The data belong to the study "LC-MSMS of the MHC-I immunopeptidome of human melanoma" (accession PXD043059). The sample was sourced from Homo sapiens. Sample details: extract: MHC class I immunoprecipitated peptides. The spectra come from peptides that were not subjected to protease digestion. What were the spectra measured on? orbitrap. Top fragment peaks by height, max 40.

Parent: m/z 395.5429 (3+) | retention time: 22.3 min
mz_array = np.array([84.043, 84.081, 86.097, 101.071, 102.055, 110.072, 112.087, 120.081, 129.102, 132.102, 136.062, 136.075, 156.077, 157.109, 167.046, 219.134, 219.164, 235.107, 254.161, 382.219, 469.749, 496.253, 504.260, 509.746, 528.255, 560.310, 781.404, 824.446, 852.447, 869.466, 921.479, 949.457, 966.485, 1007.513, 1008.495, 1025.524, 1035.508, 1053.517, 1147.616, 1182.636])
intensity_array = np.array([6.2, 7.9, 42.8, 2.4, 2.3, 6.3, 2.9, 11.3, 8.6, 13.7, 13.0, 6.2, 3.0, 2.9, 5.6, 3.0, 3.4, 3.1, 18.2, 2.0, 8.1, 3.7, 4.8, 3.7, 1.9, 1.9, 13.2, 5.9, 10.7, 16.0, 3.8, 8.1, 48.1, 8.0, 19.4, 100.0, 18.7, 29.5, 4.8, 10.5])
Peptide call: RPQNERANSL - 99%
Mods: none; Theoretical neutral mass: 1183.6058 Da; Matched intensity: 68%; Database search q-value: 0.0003; Source protein: Phosphofurin acidic cluster sorting protein 2 (PACS2, Q86VP3); Position in protein: 445-454; Species: Homo sapiens
Annotation: imm. E-H2O = 84.043; imm. L/I = 86.097; imm. Q = 101.071; imm. E = 102.055; imm. R-NH3 = 112.087; y1+ = 132.102; y2+ = 219.134; b2+ = 254.161; b3+ = 382.219; internal QNER = 528.255; y5+ = 560.310; b6+ = 781.404; a7+ = 824.446; b7+ = 852.447; b8-NH3+ = 949.457; b8+ = 966.485; a9+ = 1025.524; b9-H2O+ = 1035.508; b9+ = 1053.517